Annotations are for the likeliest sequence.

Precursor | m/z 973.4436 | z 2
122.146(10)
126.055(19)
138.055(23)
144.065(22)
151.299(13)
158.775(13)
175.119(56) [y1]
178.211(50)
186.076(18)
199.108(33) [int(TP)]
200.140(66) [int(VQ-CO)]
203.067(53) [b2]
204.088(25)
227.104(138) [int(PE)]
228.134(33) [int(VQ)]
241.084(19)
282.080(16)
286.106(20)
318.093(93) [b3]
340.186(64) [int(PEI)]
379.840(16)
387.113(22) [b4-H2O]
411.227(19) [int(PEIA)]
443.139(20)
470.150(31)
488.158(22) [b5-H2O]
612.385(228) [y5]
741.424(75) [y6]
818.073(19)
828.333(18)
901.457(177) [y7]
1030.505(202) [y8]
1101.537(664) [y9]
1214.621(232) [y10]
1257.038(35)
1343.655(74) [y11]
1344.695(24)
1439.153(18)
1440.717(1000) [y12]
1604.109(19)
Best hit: SDDSTPEIAEC(+57.02)EPVQLR [firm, 99%]
PTMs: carbamidomethylation on C11
Precursor error: -0.4 ppm
Explained intensity: 88%
Cleavages seen: 11 of 16
Precursor neutral mass: 1944.873 Da
Residues the ladder does not order: S1-D2, S4-T5, P13-L16

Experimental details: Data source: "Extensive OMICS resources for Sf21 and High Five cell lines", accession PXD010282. The study's record names Spodoptera frugiperda and Trichoplusia ni. The sample: strain: High Five; material: cells; extract: tryptic peptides, high pH reversed-phase prefractionated; method: MaxQuant Andromeda peak list, HCD FTMS. Protein cleavage by trypsin. Fragment m/z values are singly charged equivalents where a charge could be assigned, and as recorded otherwise.